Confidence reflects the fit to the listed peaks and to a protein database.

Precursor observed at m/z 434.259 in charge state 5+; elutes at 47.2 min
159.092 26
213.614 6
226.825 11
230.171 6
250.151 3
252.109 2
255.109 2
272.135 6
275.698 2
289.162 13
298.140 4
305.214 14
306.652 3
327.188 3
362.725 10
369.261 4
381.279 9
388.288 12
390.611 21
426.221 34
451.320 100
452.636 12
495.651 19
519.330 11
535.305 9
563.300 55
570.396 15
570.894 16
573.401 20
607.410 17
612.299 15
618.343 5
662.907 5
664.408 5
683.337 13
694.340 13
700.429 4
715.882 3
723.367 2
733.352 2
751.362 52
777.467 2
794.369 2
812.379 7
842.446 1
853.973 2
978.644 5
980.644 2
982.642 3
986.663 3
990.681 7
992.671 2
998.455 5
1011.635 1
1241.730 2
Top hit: [TMTpro]-K[TMTpro]K[TMTpro]WEAWHNR
How sure: 0.99
Could also be: none found
Molecular formula: C82[13C]21H158N22[15N]6O22
Theoretical neutral mass: 2166.2632 Da
Explained intensity: 35%
Backbone bonds with an ion: 7 of 8
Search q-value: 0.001
Residues the ladder does not order: N8-R9
Matched peaks: 159.09: immonium W, 213.61: y3++, 272.14: y2-NH3+, 289.16: y2+, 298.14: y4-NH3++, 305.21: intact tag, 306.65: y4++, 369.26: b1++, 390.61: b2+++, 426.22: y3+, 452.64: b3+++, 495.65: b4+++, 519.33: b5+++, 612.30: y4+, 683.34: y5+, 715.88: y8++, 794.37: y6-H2O+, 812.38: y6+, 998.46: y7+

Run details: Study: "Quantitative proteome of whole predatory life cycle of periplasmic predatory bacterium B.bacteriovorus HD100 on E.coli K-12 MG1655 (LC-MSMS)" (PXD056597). Sample: Bdellovibrio bacteriovorus HD100. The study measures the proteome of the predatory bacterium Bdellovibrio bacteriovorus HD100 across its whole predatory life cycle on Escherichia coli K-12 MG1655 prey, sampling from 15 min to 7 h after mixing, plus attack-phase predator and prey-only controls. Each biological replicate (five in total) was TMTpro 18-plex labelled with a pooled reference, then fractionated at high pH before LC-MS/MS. Conditions of this sample: strain: HD100 and K-12 MG1655; material: cell pellet; genotype: wild type; medium: Ca/HEPES buffer. For digestion, trypsin was used. Instrument: Orbitrap Fusion Lumos.